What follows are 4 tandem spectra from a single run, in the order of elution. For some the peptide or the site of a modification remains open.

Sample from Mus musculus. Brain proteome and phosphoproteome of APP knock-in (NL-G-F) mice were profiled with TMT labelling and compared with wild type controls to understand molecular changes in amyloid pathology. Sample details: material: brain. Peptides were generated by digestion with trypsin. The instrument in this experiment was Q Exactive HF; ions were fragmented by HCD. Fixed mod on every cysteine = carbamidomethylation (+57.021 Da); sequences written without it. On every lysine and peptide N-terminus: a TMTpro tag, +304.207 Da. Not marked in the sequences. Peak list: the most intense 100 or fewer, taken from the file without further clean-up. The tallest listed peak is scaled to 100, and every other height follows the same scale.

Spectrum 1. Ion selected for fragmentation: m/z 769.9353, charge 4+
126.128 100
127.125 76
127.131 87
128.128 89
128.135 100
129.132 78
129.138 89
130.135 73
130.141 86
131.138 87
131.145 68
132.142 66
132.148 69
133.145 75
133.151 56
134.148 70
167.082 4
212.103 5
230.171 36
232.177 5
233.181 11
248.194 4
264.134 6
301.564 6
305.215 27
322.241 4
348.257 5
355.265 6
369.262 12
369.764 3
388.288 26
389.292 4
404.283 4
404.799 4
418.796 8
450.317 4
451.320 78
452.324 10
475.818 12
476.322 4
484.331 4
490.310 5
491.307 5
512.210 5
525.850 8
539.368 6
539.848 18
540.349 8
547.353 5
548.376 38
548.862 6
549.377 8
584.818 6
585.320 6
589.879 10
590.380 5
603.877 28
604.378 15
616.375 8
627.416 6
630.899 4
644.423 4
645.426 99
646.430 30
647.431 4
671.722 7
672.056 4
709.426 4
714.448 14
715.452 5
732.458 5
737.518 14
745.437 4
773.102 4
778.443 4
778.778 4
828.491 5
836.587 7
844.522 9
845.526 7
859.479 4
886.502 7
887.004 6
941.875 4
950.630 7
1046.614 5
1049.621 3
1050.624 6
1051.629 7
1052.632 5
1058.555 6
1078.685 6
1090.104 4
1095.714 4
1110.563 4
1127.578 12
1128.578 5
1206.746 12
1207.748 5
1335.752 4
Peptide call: KVNQQPNANDKNS(ph)PPK with an M+1 precursor [near certain]
Molecular formula: C106[13C]28H224N29[15N]8O41P; Theoretical neutral mass: 3074.7020 Da; Taxon: Mus musculus; Order not shown by the fragments: P6-N7, A8-D10, K11-S13
Peak assignments:
mz,ion
451.320,y(1)
548.376,y(2)
645.426,y(3)
737.518,b(1)
369.262,b(1)++
836.587,b(2)
418.796,b(2)++
950.630,b(3)
475.818,b(3)++
1078.685,b(4)
539.848,b(4)++
1206.746,b(5)
603.877,b(5)++
709.426,b(7)++
859.479,b(10)++
627.416,y(3)-H2O
714.448,y(4)-H3PO4
828.491,y(5)-H3PO4
630.899,y(6)-H3PO4++
745.437,y(8)-H3PO4++
886.502,y(11)-H3PO4++
212.103,int(PN)
512.210,int(PNAND)
547.353,int(KN)
305.215,tag ion
126.128,tag reporter
127.125,tag reporter
127.131,tag reporter
128.128,tag reporter
128.135,tag reporter
129.132,tag reporter
129.138,tag reporter
130.135,tag reporter
130.141,tag reporter
131.138,tag reporter
131.145,tag reporter
132.142,tag reporter
132.148,tag reporter
133.145,tag reporter
133.151,tag reporter
134.148,tag reporter
369.764,b(1)++ isotope
452.324,y(1) isotope
476.322,b(3)++ isotope
540.349,b(4)++ isotope
549.377,y(2) isotope
604.378,b(5)++ isotope
646.430,y(3) isotope
647.431,y(3) 2nd isotope
715.452,y(4)-H3PO4 isotope
887.004,y(11)-H3PO4++ isotope
1207.748,b(5) isotope

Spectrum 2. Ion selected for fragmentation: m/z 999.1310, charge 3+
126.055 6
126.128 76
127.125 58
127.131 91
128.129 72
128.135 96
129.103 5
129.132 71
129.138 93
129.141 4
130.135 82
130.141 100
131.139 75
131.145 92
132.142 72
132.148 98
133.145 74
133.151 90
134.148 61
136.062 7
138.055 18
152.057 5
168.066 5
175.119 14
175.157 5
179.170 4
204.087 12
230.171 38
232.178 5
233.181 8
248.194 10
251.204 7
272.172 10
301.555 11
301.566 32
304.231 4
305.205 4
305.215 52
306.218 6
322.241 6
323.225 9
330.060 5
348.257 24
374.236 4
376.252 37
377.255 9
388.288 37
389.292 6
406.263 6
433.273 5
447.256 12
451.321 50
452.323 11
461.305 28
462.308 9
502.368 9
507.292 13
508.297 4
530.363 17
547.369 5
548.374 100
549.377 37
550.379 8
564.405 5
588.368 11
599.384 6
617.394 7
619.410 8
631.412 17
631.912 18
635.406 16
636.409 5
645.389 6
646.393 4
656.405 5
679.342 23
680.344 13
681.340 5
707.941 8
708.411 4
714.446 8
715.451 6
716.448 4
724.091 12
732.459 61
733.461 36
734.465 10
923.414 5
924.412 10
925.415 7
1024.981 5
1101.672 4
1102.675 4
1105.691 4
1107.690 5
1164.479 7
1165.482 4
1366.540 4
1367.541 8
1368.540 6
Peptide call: AMGDEDS(ph)GDSDTS(ph)PKPSPK with an M+2 precursor [toss-up] or AMGDEDS(ph)GDSDT(ph)SPKPSPK with an M+2 precursor [long shot] or AMGDEDSGDS(ph)DTS(ph)PKPSPK with an M+2 precursor [long shot] or AMGDEDS(ph)GDS(ph)DTSPKPSPK with an M+2 precursor [long shot]
Taxon: Mus musculus
Peak assignments (first sequence):
mz,ion
451.321,y(1)
548.374,y(2)
635.406,y(3)
732.459,y(4)
631.412,y(6)++
376.252,b(1)
507.292,b(2)
679.342,b(4)
923.414,b(6)
530.363,y(2)-H2O
617.394,y(3)-H2O
714.446,y(4)-H2O
1164.479,b(9)-H3PO4
1366.540,b(11)-H3PO4
348.257,a(1)
305.215,tag ion
126.128,tag reporter
127.125,tag reporter
127.131,tag reporter
128.129,tag reporter
128.135,tag reporter
129.132,tag reporter
129.138,tag reporter
129.141,tag reporter
130.135,tag reporter
130.141,tag reporter
131.139,tag reporter
131.145,tag reporter
132.142,tag reporter
132.148,tag reporter
133.145,tag reporter
133.151,tag reporter
134.148,tag reporter
306.218,tag ion isotope
377.255,b(1) isotope
452.323,y(1) isotope
508.297,b(2) isotope
549.377,y(2) isotope
550.379,y(2) 2nd isotope
631.912,y(6)++ isotope
636.409,y(3) isotope
680.344,b(4) isotope
715.451,y(4)-H2O isotope
716.448,y(4)-H2O 2nd isotope
733.461,y(4) isotope
734.465,y(4) 2nd isotope
924.412,b(6) isotope
925.415,b(6) 2nd isotope
1165.482,b(9)-H3PO4 isotope
1367.541,b(11)-H3PO4 isotope
1368.540,b(11)-H3PO4 2nd isotope

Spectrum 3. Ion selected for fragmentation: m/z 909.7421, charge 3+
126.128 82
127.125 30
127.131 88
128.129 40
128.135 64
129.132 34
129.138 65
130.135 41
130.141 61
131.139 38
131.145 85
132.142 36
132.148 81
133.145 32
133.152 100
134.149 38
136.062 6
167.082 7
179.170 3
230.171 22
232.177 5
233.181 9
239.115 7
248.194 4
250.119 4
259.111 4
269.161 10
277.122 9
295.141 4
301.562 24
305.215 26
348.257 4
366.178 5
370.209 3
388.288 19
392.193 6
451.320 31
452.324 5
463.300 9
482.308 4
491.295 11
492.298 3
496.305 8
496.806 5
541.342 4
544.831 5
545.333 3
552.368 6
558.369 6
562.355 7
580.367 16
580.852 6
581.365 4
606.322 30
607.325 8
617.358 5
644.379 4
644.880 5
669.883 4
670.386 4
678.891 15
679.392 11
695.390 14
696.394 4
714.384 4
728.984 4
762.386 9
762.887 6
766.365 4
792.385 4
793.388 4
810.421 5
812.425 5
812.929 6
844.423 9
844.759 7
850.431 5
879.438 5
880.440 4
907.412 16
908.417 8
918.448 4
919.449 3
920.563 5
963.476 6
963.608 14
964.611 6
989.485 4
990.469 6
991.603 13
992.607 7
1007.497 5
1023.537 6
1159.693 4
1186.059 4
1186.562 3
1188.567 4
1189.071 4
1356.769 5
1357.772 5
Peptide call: WDGEDKS(ph)DQS(ph)DDEK with an M+1 precursor [near certain]
Molecular formula: C90[13C]21H173N21[15N]6O47P2; Theoretical neutral mass: 2725.1979 Da; Taxon: Mus musculus; Order not shown by the fragments: G3-E4, K6-S10
Peak assignments:
mz,ion
451.320,y(1)
580.367,y(2)
695.390,y(3)
810.421,y(4)
491.295,b(1)
606.322,b(2)
792.385,b(4)
907.412,b(5)
562.355,y(2)-H2O
793.388,y(4)-NH3
879.438,y(5)-H3PO4
1007.497,y(6)-H3PO4
762.386,b(8)-H3PO4++
463.300,a(1)
305.215,tag ion
126.128,tag reporter
127.125,tag reporter
127.131,tag reporter
128.129,tag reporter
128.135,tag reporter
129.132,tag reporter
129.138,tag reporter
130.135,tag reporter
130.141,tag reporter
131.139,tag reporter
131.145,tag reporter
132.142,tag reporter
132.148,tag reporter
133.145,tag reporter
133.152,tag reporter
134.149,tag reporter
452.324,y(1) isotope
492.298,b(1) isotope
581.365,y(2) isotope
607.325,b(2) isotope
696.394,y(3) isotope
762.887,b(8)-H3PO4++ isotope
880.440,y(5)-H3PO4 isotope
908.417,b(5) isotope

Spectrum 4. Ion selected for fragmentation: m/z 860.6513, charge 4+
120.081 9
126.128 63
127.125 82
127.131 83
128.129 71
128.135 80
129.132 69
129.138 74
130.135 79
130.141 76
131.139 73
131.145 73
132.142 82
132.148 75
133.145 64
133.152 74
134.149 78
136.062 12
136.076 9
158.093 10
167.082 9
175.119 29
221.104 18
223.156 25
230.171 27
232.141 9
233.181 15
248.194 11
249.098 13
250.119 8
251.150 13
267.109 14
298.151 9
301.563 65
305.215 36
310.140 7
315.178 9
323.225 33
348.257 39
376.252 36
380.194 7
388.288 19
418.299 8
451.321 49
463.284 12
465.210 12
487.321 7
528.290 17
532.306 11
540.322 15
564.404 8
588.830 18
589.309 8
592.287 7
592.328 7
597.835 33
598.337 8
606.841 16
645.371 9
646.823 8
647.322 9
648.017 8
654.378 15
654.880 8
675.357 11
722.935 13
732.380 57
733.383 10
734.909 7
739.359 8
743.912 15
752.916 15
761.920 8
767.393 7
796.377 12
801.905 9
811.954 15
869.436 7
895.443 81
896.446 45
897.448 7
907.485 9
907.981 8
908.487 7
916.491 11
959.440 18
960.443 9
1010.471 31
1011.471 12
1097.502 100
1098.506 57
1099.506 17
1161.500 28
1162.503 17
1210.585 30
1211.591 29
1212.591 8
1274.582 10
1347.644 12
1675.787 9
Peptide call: ASS(ph)KN(deam)DLQS(ph)PTEHISDYGFGGVM(ox)GR with an M+1 precursor [very likely]
Molecular formula: C128[13C]14H224N34[15N]4O54P2S; Theoretical neutral mass: 3437.5497 Da; Taxon: Mus musculus; Order not shown by the fragments: S3-N5, L7-Q8, S9-H13, S15-D16, G20-M23
Peak assignments:
mz,ion
175.119,y(1)
232.141,y(2)
592.287,y(6)
739.359,y(7)
796.377,y(8)
959.440,y(9)
1161.500,y(11)
1274.582,y(12)
376.252,b(1)
463.284,b(2)
589.309,b(5)++
646.823,b(6)++
767.393,b(8)++
158.093,y(1)-NH3
315.178,y(3)-CH4SO
528.290,y(6)-CH4SO
675.357,y(7)-CH4SO
732.380,y(8)-CH4SO
895.443,y(9)-CH4SO
1010.471,y(10)-CH4SO
1097.502,y(11)-CH4SO
1210.585,y(12)-CH4SO
1347.644,y(13)-CH4SO
532.306,b(3)-H3PO4
540.322,b(5)-H3PO4++
597.835,b(6)-H3PO4++
654.378,b(7)-H3PO4++
801.905,b(9)-H3PO4++
348.257,a(1)
380.194,int(EHI)
465.210,int(PTEH)
120.081,F immonium
136.076,Y immonium
305.215,tag ion
126.128,tag reporter
127.125,tag reporter
127.131,tag reporter
128.129,tag reporter
128.135,tag reporter
129.132,tag reporter
129.138,tag reporter
130.135,tag reporter
130.141,tag reporter
131.139,tag reporter
131.145,tag reporter
132.142,tag reporter
132.148,tag reporter
133.145,tag reporter
133.152,tag reporter
134.149,tag reporter
598.337,b(6)-H3PO4++ isotope
647.322,b(6)++ isotope
654.880,b(7)-H3PO4++ isotope
733.383,y(8)-CH4SO isotope
896.446,y(9)-CH4SO isotope
897.448,y(9)-CH4SO 2nd isotope
960.443,y(9) isotope
1011.471,y(10)-CH4SO isotope
1098.506,y(11)-CH4SO isotope
1099.506,y(11)-CH4SO 2nd isotope
1162.503,y(11) isotope
1211.591,y(12)-CH4SO isotope
1212.591,y(12)-CH4SO 2nd isotope